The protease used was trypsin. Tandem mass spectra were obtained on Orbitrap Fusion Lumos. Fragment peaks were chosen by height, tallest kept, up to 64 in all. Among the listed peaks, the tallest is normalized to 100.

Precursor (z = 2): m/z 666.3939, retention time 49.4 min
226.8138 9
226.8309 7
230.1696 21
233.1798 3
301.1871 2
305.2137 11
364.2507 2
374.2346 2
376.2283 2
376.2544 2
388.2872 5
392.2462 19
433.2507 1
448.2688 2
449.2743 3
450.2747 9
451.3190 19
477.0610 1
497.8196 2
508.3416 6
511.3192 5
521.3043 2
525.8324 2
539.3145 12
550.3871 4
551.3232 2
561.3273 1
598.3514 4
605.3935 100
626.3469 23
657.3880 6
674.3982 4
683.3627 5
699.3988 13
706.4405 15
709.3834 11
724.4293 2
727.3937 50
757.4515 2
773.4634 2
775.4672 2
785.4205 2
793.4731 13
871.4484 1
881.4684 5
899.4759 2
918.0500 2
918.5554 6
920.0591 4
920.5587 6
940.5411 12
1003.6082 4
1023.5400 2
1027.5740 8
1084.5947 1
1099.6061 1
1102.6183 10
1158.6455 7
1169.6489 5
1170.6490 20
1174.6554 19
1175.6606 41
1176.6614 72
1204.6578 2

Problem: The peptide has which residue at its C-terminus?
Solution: Lysine (K)

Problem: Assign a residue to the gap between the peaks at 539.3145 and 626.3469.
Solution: The two peaks differ by 87.0324; this matches serine (S), residue mass 87.0320.

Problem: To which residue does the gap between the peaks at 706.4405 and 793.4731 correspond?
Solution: That is a gap of 87.0326, so it matches serine (S) (residue mass 87.0320).

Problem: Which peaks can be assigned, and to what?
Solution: 451.3190 -> y1 | 508.3416 -> y2 | 605.3935 -> y3 | 706.4405 -> y4 | 793.4731 -> y5 | 940.5411 -> y6 | 392.2462 -> b1 | 539.3145 -> b2 | 626.3469 -> b3 | 727.3937 -> b4 | 881.4684 -> b6 | 775.4672 -> y5-H2O | 521.3043 -> b2-H2O | 709.3834 -> b4-H2O | 364.2507 -> a1 | 511.3192 -> a2 | 598.3514 -> a3 | 699.3988 -> a4 | 657.3880 -> precursor-H2O^2+ | 305.2137 -> cleaved tag

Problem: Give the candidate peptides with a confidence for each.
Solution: [+304.2071]-SFSTPGK[+304.2071] - very high

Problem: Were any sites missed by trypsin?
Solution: No, none.